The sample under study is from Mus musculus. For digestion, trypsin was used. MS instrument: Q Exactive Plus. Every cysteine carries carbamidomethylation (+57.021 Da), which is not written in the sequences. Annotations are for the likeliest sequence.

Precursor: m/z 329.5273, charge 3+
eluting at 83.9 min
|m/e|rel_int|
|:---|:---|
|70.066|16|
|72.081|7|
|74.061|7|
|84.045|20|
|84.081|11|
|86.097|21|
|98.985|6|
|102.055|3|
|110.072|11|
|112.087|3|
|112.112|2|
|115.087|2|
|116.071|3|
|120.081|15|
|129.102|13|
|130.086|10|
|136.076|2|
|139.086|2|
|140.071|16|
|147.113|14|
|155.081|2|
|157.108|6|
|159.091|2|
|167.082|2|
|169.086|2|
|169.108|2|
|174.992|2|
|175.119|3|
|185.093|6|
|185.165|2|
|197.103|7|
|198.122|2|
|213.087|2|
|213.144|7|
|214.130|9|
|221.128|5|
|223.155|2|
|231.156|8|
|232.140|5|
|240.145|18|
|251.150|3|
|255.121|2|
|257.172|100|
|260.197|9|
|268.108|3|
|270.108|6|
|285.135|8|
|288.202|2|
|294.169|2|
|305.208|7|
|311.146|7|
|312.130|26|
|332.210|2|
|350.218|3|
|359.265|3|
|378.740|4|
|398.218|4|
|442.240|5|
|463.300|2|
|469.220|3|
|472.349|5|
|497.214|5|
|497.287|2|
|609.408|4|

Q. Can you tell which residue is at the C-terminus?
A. The residue is lysine (K).

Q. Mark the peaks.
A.
- 147.11: y1
- 74.06: y1++
- 260.20: y2
- 359.27: y3
- 472.35: y4
- 609.41: y5
- 305.21: y5++
- 378.74: y6++
- 129.10: y1-H2O
- 130.09: y1-NH3
- 213.09: b2-H2O
- 497.21: b4-H2O
- 102.06: a1
- 350.22: internal-HLV
- 398.22: internal-FHL
- 463.30: internal-HLVL
- 497.29: internal-FHLV
- 72.08: V immonium
- 84.05: E-H2O immonium
- 84.08: K-NH3 immonium
- 86.10: L/I immonium
- 110.07: H immonium
- 120.08: F immonium

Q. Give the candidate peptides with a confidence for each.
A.
1. ETFHLVLK 99%

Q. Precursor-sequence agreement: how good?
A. Theory gives m/z 329.5272; the error is then +0.4 ppm.

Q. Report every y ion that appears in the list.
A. y1, y2, y3, y4, y5 and y6.